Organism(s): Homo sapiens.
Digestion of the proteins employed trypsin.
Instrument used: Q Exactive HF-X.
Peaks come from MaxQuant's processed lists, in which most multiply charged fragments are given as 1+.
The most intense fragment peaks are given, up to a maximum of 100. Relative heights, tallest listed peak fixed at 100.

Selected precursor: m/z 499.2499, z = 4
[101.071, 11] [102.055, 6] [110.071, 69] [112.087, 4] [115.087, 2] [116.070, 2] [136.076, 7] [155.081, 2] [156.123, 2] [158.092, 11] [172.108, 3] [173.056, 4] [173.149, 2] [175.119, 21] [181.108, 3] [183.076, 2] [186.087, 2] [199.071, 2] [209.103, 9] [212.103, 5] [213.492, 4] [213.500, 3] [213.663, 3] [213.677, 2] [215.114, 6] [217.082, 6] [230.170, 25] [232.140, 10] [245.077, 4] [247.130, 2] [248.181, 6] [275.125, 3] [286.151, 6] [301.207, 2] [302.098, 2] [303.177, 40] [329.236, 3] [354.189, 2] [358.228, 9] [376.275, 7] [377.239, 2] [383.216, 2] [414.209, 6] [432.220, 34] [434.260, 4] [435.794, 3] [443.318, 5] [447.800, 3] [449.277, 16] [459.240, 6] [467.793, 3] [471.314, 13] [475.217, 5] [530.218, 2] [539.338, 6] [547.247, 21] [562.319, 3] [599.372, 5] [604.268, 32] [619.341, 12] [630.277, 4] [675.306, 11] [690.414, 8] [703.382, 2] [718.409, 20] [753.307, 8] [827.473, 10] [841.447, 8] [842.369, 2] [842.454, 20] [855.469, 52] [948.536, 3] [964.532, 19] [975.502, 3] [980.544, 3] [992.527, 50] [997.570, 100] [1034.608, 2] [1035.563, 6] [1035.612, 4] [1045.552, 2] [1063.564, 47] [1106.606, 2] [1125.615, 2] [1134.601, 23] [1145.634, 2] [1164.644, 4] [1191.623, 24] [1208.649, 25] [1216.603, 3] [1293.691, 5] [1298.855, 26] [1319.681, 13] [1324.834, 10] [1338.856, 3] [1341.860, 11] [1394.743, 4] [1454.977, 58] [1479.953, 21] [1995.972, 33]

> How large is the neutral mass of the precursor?
From (m/z − 1.00728) × 4 we get 1992.970 Da.

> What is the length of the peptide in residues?
A total of 18 residues.

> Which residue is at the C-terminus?
R = arginine.

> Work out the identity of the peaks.
Imm-H = 110.071, b6 = 855.469, b7 = 992.527, b8 = 1063.564, y3 = 303.177, y4 = 432.220, y6 = 604.268, whole tag = 230.170, b10 = 1191.623, b9 = 1134.601, y1 = 175.119, y5 = 547.247, b5 = 718.409, a7 = 964.532, b11 = 1319.681, b4 = 619.341, y7 = 675.306, Imm-Q = 101.071, y1-17 = 158.092, a6 = 827.473, y2 = 232.140, internal HA = 209.103, a5 = 690.414, y3-17 = 286.151, Imm-E = 102.055, y2-17 = 215.114, internal N(+0.98)E-28 = 217.082, a8 = 1035.563, y4-18 = 414.209, internal N(+0.98)E = 245.077, b2 = 434.260, Imm-R-17 = 112.087, internal GN(+0.98) = 173.056, y13-17(2+) = 630.277, b3 = 562.319, internal HH = 275.125, internal HA-28 = 181.108, b7-17 = 975.502, b8-18 = 1045.552, internal GN(+0.98)E = 302.098, y5-17 = 530.218, y9-18 = 842.369, internal HH-28 = 247.130, internal GQ = 186.087, b1 = 377.239, a9 = 1106.606

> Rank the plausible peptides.
(+229.16)-FGQGVHHAAGQAGN(+0.98)EAGR
Match confidence: 99%

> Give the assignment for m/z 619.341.
That peak, m/z 619.341, is b4: the first 4 residues (FGQG), charge 1+.

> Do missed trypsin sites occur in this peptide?
The peptide contains none.

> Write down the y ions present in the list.
y1, y2, y3, y4, y5, y6 and y7.